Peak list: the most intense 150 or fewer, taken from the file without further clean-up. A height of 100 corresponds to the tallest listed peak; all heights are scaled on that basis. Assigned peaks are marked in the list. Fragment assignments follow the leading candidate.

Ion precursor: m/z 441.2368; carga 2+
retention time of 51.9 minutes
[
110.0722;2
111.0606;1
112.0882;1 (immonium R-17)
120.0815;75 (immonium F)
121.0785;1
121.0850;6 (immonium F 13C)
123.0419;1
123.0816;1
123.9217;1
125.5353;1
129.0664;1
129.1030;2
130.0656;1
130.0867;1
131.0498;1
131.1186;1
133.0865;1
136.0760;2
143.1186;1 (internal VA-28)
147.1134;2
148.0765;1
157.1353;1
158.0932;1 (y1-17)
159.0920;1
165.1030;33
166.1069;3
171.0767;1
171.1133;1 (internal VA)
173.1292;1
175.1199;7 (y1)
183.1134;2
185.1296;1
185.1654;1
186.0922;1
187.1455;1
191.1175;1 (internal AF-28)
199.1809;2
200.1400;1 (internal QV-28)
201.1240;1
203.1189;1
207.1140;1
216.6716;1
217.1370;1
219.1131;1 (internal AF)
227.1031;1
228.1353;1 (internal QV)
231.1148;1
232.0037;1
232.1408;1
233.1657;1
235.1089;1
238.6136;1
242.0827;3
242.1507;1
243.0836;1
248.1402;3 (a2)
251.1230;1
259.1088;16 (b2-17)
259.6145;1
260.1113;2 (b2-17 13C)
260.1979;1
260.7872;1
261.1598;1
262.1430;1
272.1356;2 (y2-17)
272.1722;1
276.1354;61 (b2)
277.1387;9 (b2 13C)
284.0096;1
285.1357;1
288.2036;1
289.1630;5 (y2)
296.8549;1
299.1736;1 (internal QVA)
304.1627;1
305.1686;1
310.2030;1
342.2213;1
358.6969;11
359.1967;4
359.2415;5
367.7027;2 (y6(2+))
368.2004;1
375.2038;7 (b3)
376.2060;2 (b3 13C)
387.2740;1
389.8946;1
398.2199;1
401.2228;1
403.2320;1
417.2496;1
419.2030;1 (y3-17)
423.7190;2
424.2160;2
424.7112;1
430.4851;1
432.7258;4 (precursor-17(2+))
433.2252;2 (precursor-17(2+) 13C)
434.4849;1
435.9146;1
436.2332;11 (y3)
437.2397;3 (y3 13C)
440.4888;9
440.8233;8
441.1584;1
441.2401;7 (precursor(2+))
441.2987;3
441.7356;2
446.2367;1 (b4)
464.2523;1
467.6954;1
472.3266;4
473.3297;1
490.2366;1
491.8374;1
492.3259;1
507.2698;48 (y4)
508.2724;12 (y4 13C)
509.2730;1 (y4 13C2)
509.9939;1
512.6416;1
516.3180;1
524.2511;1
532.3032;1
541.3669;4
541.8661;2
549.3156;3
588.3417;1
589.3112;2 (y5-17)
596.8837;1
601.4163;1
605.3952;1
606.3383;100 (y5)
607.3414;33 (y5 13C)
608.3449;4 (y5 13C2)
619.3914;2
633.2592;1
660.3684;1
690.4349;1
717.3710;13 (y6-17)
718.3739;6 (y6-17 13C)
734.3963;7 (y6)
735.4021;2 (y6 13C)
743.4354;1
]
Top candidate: FQVAFNR, 99%
PTMs: none
Elemental formula: C41H60N12O10
Calculated mass: 880.4555 Da
Error: +4.0 ppm
Intensity explained: 75%
Bonds covered: 6 of 6
From protein: Cytoplasmic dynein 1 heavy chain 1 (DYNC1H1, Q14204)
Location: 3864-3870
Species: Homo sapiens
Residues the ladder does not order: none

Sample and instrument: Species sampled: Homo sapiens. Fragmentation method: HCD.